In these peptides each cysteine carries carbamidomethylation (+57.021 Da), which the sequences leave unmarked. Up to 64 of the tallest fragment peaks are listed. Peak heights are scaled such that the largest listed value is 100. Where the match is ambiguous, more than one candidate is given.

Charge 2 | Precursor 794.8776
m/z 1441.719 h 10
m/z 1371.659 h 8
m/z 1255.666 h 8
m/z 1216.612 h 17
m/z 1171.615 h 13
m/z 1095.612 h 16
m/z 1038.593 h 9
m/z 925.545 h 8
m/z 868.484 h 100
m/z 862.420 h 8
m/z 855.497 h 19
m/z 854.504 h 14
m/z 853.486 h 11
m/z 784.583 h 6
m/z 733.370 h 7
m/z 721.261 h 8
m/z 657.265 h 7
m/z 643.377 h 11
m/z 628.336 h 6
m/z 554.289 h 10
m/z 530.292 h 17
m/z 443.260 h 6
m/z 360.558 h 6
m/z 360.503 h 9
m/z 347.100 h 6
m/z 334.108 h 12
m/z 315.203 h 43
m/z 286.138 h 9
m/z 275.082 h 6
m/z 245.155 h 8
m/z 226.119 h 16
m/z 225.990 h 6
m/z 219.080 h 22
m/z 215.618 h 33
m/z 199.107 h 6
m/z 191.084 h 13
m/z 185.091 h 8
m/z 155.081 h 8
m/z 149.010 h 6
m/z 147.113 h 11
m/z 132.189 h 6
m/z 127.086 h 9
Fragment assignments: 147.11 -> y1, 315.20 -> y3, 443.26 -> y4, 530.29 -> y5, 643.38 -> y6, 868.48 -> y8, 1038.59 -> y10, 1095.61 -> y11, 1255.67 -> y12, 628.34 -> y12++, 1441.72 -> y14, 219.08 -> b2, 334.11 -> b3, 721.26 -> b7, 155.08 -> b2-CH4SO, 657.27 -> b7-CH4SO, 191.08 -> a2, 226.12 -> PQ internal, 275.08 -> CGG internal, 347.10 -> ADC internal, 554.29 -> PQISQ internal
Peptide candidates:
* M[Oxidation]ADCGGLPQISQPAK [confident, 99%]
Formula: C65H109N19O23S2
Monoisotopic mass: 1587.7385 Da
Share of listed intensity explained: 62%
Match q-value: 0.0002
Protein: Protein NDRG1 (NDRG1, Q92597)
Organism: Homo sapiens
Residues whose order the peaks leave open: G6-L7, P8-Q9, P13-A14

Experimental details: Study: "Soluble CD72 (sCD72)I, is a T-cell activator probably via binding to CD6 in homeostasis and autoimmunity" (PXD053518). The sample was prepared from Homo sapiens. Experimental condition: material: activated CD4+ T cells; clinical group: healthy; extract: anti-V5 immunoprecipitation, in-gel tryptic digest. enzyme=trypsin. Instrument: Q Exactive HF, HCD.